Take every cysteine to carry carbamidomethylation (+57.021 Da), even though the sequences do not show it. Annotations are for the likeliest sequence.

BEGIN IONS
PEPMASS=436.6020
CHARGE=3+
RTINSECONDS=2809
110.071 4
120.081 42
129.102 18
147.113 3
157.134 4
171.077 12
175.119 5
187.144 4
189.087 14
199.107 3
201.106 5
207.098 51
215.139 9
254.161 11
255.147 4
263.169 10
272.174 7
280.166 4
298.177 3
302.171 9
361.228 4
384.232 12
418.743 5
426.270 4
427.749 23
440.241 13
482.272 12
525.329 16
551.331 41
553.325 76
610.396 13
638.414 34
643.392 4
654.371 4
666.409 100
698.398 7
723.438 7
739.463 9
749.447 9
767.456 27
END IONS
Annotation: y(1) +R at 175.119; y(2) +P at 272.174; y(5) +PT[-18.0106]V at 551.331; y(6) +F at 698.398; b(6) at 610.396; y(2)-H2O at 254.161; y(2)-NH3 at 255.147; y(10)-H2O 2+ at 553.325; a(2) at 157.134; int. PT[-18.0106]V at 280.166; int. PTV at 298.177; int. KPTV at 426.270; imm(F) at 120.081
Ranked matches:
#1 ALKPTVFPT[-18.0106]VPR (40%)

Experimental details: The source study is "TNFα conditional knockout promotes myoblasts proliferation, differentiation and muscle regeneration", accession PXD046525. The sample analysed here came from Mus musculus. Nuclear/cytoplasmic protein kit extraction, sonication, acetone precipitation, trypsin digestion, DTT/IAA; nanoLC (EASY-nLC 1200, 25 cm C18, 90 min gradient) on Orbitrap Exploris 480 with FAIMS (-45/-65 V), DDA top-25 HCD. The sample: material: primary myoblasts; genotype: floxed control (Tnf flox); time: 2 days differentiation; extract: cytoplasmic protein fraction. Digestion of the proteins employed trypsin. The measurements used Orbitrap Exploris 480 as the mass spectrometer and HCD for fragmentation.